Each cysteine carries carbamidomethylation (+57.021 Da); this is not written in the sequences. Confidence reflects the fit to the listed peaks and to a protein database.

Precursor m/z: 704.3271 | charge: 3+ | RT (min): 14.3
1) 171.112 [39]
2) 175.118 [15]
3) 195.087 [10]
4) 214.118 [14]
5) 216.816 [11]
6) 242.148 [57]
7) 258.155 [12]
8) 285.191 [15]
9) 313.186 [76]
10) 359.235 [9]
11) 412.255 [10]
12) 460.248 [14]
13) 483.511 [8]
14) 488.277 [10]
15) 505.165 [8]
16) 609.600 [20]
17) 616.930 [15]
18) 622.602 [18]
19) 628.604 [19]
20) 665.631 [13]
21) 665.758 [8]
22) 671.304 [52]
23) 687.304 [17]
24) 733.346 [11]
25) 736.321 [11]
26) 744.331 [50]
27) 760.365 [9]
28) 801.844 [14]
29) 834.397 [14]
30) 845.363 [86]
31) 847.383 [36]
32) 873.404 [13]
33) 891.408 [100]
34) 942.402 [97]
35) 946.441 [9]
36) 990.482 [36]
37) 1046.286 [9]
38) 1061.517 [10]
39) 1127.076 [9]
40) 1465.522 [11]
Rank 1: VKGHSDNPENNRCDELAR, 0.99
Mods: only the fixed ones
Elemental formula: C83H135N31O32S
Theoretical neutral mass: 2109.9610 Da
Mass error: -0.7 ppm
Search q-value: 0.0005
Observed mass: 2109.959 Da
Stretches of unproven order: P8-D14, L16-A17
Peak identities: 175.118 = y1 | 285.191 = b3 | 359.235 = y3 | 488.277 = y4 | 628.604 = y16^3 | 671.304 = y17^3 | 687.304 = y11^2 | 744.331 = y12^2 | 801.844 = y13^2 | 845.363 = y14^2 | 942.402 = y16^2 | 946.441 = b9-H2O

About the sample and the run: The sample was obtained from Moorella thermoacetica ATCC 39073. Sample details: strain: ATCC 39073; material: spores; treatment: sporulation at 55 °C; medium: meat liver agar; extract: total spore protein extract. Proteins were subjected to digestion with trypsin. The measurements used Exactive Plus as the mass spectrometer and HCD for fragmentation.